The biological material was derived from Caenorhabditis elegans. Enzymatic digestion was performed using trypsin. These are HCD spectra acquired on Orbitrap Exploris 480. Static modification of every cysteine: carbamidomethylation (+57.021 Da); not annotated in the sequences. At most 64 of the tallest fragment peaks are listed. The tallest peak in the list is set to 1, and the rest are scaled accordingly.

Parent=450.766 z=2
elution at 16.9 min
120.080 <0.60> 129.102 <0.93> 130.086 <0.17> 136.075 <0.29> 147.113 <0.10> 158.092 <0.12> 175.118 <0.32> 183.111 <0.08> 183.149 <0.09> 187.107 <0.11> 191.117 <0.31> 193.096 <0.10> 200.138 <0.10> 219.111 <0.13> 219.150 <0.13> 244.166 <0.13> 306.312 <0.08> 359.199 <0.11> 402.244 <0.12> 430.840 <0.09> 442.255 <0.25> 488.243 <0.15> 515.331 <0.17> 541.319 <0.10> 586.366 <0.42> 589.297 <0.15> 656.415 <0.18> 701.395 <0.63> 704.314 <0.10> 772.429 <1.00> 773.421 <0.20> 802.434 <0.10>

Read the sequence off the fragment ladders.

The precursor's neutral mass is 899.517 Da, given m/z 450.766 and charge 2+.

From the C-terminus, the y series, with water plus one proton (19.018) as its origin:
y1 175.118: +156.100 = R
y3 402.244: +227.126 = a gap consistent with A + R, or L/I + N, or Q + V
y4 515.331: +113.087 = L/I
y5 586.366: +71.035 = A
y6 701.395: +115.029 = D
y7 772.429: +71.034 = A
MH+ exceeds the last y ion by 128.10, corresponding to K

Together the steps give KADAL[227.126]R, with each open stretch written as its mass. L stands for leucine or isoleucine, which have the same mass.

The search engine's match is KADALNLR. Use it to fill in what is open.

Gap 227.126 -> NL (227.127)
Calculated mass 899.519 Da; observed 899.517 Da.

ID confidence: almost certain
Matched peaks:
175.118	y1
402.244	y3
515.331	y4
586.366	y5
701.395	y6
772.429	y7
200.138	b2
158.092	y1-NH3
183.111	b2-NH3
442.255	precursor-NH3(2+)